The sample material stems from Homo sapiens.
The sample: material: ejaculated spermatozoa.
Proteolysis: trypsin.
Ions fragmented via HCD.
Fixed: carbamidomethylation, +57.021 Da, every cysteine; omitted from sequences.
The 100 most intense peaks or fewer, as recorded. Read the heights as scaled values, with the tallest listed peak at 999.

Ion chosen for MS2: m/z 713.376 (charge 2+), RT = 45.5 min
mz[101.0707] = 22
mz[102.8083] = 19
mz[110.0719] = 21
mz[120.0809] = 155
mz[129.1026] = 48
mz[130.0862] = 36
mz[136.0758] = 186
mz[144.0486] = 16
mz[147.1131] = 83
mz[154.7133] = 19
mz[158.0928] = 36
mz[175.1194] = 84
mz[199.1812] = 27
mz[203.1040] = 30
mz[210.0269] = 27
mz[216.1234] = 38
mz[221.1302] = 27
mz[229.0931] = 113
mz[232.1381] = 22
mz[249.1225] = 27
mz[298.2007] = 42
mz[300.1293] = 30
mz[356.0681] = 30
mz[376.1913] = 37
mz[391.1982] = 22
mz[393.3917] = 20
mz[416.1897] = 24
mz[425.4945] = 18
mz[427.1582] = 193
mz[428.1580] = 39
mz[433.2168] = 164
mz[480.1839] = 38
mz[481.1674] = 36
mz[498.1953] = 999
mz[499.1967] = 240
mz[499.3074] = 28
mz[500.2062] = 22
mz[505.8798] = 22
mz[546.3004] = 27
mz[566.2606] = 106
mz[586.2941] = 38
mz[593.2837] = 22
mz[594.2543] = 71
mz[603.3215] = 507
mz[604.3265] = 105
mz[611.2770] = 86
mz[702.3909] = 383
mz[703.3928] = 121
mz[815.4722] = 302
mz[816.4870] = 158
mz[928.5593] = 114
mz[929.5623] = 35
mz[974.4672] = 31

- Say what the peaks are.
  m/z 175.1194: y1
m/z 232.1381: y2
m/z 376.1913: y4
m/z 433.2168: y5
m/z 546.3004: y6
m/z 603.3215: y7
m/z 702.3909: y8
m/z 815.4722: y9
m/z 928.5593: y10
m/z 427.1582: b5
m/z 498.1953: b6
m/z 611.2770: b7
m/z 158.0928: y1-NH3
m/z 416.1897: y5-NH3
m/z 586.2941: y7-NH3
m/z 480.1839: b6-H2O
m/z 481.1674: b6-NH3
m/z 594.2543: b7-NH3
m/z 229.0931: int. GGN
m/z 300.1293: int. GGNA
m/z 101.0707: imm. Q
m/z 428.1580: b5 M+1
m/z 499.1967: b6 M+1
m/z 604.3265: y7 M+1
m/z 703.3928: y8 M+1
m/z 929.5623: y10 M+1

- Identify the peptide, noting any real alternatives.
  (-17.03)-QSGGNALLVGLGGSGR
Posterior probability: 0.99
Next best: none in contention